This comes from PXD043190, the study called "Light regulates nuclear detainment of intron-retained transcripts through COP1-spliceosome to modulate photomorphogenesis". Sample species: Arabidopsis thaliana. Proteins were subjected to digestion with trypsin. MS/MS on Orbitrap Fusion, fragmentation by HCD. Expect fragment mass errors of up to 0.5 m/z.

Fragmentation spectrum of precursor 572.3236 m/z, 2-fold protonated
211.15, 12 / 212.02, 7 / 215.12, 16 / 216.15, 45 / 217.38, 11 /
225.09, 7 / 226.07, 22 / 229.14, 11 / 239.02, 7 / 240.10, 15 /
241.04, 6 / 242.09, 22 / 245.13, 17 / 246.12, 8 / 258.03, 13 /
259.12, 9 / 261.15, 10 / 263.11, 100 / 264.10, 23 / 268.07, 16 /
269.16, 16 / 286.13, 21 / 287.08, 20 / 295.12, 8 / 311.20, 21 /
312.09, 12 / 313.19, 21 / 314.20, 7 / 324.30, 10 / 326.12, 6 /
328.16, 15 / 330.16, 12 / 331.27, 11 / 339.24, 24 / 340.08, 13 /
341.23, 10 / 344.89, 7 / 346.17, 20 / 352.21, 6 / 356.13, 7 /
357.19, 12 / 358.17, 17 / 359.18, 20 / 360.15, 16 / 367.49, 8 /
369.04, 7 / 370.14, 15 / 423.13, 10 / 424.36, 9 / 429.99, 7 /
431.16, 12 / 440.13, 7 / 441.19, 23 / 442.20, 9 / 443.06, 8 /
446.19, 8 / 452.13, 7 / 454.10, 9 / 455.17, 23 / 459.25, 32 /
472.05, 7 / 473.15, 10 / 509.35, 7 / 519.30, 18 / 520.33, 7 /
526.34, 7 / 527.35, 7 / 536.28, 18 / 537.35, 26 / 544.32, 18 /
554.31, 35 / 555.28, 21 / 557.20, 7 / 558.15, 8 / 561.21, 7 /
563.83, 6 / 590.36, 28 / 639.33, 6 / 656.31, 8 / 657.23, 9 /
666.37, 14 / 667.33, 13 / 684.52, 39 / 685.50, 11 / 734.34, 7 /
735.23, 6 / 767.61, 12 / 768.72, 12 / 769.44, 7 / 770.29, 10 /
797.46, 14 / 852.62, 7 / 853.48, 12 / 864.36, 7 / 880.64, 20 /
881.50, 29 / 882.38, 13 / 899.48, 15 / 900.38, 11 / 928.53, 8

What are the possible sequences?
SQPGALPTFLL (confidence 99%)

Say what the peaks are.
216.15 (b2), 245.13 (y2), 295.12 (b3-H2O), 313.19 (b3), 352.21 (b4-H2O), 370.14 (b4), 441.19 (b5), 442.20 (b5 isotope), 526.34 (a6), 536.28 (b6-H2O), 554.31 (b6), 590.36 (y5), 734.34 (b8-H2O), 881.50 (b9-H2O), 882.38 (b9-H2O isotope), 899.48 (b9), 900.38 (b9 isotope), 928.53 (y9)

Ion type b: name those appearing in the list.
b2, b3, b4, b5, b6 and b9.

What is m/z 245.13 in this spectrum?
The m/z 245.13 peak is y2, meaning the last 2 residues (LL), charge 1+.

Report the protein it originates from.
Vacuolar-sorting receptor 3 (VSR3, O80977), residues 87 to 97; the same sequence is also encoded elsewhere (other genes: 7).

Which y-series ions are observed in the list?
y2, y5 and y9.